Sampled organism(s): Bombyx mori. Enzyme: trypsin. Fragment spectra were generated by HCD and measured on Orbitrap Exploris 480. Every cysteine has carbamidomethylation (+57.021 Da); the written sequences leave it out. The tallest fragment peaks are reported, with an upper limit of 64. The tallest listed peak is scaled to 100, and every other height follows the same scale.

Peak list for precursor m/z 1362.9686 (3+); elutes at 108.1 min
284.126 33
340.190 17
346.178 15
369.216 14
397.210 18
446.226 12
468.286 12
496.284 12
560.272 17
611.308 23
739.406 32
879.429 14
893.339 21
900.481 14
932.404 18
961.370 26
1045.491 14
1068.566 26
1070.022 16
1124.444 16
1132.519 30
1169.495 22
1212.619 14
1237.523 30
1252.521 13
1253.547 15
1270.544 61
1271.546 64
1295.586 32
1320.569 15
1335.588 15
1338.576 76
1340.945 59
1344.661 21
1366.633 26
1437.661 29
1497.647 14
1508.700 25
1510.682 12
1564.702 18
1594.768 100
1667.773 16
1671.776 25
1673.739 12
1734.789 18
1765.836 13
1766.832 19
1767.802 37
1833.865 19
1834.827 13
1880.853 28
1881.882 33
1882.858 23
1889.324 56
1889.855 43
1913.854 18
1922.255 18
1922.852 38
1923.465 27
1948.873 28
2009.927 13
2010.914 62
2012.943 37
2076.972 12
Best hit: [Delta:H(2)C(2)]-M[Oxidation]SGEQRDDYLTPEGLVDKPELYAAAYSLNEENSDPK (0.25); other (0.75)
What each peak is:
284.126 33 int(PEG)
340.190 17 int(PEL)
346.178 15 unknown
369.216 14 unknown
397.210 18 int(PEGL)
446.226 12 y4
468.286 12 int(KPEL)
496.284 12 int(PEGLV)
560.272 17 y5
611.308 23 int(PEGLVD)
739.406 32 unknown
879.429 14 unknown
893.339 21 unknown
900.481 14 unknown
932.404 18 y8
961.370 26 b8
1045.491 14 y9
1068.566 26 unknown
1070.022 16 y19++
1124.444 16 b9
1132.519 30 y10
1169.495 22 unknown
1212.619 14 unknown
1237.523 30 b10
1252.521 13 unknown
1253.547 15 unknown
1270.544 61 unknown
1271.546 64 unknown
1295.586 32 y11
1320.569 15 b11-H2O
1335.588 15 unknown
1338.576 76 b11
1340.945 59 unknown
1344.661 21 unknown
1366.633 26 y12
1437.661 29 y13
1497.647 14 unknown
1508.700 25 y14
1510.682 12 unknown
1564.702 18 unknown
1594.768 100 unknown
1667.773 16 unknown
1671.776 25 y15
1673.739 12 unknown
1734.789 18 b15
1765.836 13 unknown
1766.832 19 y16-H2O
1767.802 37 y16-NH3
1833.865 19 b16
1834.827 13 unknown
1880.853 28 unknown
1881.882 33 unknown
1882.858 23 unknown
1889.324 56 unknown
1889.855 43 unknown
1913.854 18 b34-NH3++
1922.255 18 unknown
1922.852 38 unknown
1923.465 27 unknown
1948.873 28 b17
2009.927 13 unknown
2010.914 62 unknown
2012.943 37 unknown
2076.972 12 b18